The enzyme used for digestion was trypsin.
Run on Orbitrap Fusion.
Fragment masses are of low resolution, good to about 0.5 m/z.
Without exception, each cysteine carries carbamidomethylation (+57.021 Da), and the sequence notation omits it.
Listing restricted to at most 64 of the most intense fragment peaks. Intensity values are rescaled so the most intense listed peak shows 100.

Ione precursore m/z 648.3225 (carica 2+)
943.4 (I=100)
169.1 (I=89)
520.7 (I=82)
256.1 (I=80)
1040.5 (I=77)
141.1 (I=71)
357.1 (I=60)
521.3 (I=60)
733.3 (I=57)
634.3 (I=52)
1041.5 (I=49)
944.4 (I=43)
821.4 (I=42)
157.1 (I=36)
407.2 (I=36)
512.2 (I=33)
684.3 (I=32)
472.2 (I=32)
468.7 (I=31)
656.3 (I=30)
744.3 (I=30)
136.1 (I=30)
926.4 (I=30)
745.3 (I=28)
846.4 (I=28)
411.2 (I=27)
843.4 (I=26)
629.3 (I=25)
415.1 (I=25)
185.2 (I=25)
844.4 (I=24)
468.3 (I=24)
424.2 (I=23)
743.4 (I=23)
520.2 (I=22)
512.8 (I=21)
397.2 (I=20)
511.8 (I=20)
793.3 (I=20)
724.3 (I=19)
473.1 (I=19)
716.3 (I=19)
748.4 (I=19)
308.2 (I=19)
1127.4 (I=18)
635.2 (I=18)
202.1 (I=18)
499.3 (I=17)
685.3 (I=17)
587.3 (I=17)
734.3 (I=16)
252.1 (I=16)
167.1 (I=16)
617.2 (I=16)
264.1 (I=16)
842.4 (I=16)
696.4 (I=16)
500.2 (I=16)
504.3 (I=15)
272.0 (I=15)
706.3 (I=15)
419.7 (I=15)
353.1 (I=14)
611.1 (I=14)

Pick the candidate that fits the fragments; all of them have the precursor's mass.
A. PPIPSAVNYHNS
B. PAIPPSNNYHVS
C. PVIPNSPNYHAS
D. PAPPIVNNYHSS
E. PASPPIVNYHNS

E = PASPPIVNYHNS.

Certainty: 99%
Peak identities: 943.4 -> y8 | 169.1 -> b2 | 520.7 -> y9^2 | 256.1 -> b3 | 1040.5 -> y9 | 141.1 -> a2 | 357.1 -> y3 | 733.3 -> y6 | 634.3 -> y5 | 1041.5 -> y9 iso1 | 944.4 -> y8 iso1 | 472.2 -> y8^2 | 136.1 -> Imm-Y | 926.4 -> y8-NH3 | 846.4 -> y7 | 520.2 -> y4 | 716.3 -> y6-NH3 | 748.4 -> a8 | 1127.4 -> y10 | 635.2 -> y5 iso1 | 202.1 -> y2-H2O | 734.3 -> y6 iso1 | 617.2 -> y5-NH3 | 353.1 -> b4